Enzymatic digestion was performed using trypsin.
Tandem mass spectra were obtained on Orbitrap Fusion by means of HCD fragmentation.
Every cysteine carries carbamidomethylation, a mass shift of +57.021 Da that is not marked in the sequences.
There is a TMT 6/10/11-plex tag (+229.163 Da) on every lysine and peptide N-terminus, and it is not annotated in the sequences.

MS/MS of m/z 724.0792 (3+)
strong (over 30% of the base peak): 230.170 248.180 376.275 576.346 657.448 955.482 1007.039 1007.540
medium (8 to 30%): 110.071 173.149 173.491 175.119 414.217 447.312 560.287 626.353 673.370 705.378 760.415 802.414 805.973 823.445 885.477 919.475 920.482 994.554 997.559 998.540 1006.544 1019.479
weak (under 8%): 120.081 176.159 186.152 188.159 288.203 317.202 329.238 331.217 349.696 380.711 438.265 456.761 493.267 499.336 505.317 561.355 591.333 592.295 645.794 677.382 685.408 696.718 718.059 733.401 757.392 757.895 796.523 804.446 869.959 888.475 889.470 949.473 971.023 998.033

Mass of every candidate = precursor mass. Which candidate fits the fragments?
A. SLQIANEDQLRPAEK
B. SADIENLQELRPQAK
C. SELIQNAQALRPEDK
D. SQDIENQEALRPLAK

D, sequence SQDIENQEALRPLAK.

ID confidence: 99%
What each peak is: cleaved tag 230.170, y_1 376.275, y_4 657.448, b_3 560.287, y_12^2 805.973, b_5 802.414, b_4 673.370, y_2 447.312, b_11^2 M+1 757.895, b_11^2 757.392, y_5-17 796.523, b_1 317.202, y_7^2 499.336, b_14-17^2 889.470
Likely co-fragmented peptide: TTCLVDEEEMKK (3+), giving b_3 592.295, b_4 705.378, b_5 804.446, b_6 919.475